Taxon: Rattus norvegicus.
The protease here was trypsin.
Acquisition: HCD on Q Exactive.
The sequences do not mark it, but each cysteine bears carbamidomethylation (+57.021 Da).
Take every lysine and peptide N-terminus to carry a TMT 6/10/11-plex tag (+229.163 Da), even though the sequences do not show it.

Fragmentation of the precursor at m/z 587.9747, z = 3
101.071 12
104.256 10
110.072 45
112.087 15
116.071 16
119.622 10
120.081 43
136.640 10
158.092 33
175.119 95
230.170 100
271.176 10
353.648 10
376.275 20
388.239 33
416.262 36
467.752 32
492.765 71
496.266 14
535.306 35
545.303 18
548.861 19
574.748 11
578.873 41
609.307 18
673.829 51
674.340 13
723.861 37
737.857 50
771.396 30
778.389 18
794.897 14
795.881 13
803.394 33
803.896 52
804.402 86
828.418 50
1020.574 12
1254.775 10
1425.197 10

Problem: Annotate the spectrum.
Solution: y1 at 175.119 | y3 at 416.262 | y4 at 545.303 | y5 at 674.340 | y6 at 771.396 | y7 at 828.418 | y8++ at 492.765 | b2 at 388.239 | b3 at 535.306 | b5 at 778.389 | b6++ at 467.752 | b7++ at 496.266 | b9++ at 609.307 | b10++ at 673.829 | b11++ at 737.857 | y1-NH3 at 158.092 | y2-NH3 at 271.176 | immonium Q at 101.071 | immonium R-NH3 at 112.087 | immonium F at 120.081 | cleaved tag at 230.170

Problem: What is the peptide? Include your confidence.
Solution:
1) ASFQDRGPEEQLR, 99%

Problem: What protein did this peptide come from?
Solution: N-terminal asparagine amidase (Ntan1, A0ABK0L785), residues 269 to 281; number of other genes with the same peptide: 1.

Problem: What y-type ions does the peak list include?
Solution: y1, y3, y4, y5, y6, y7 and y8.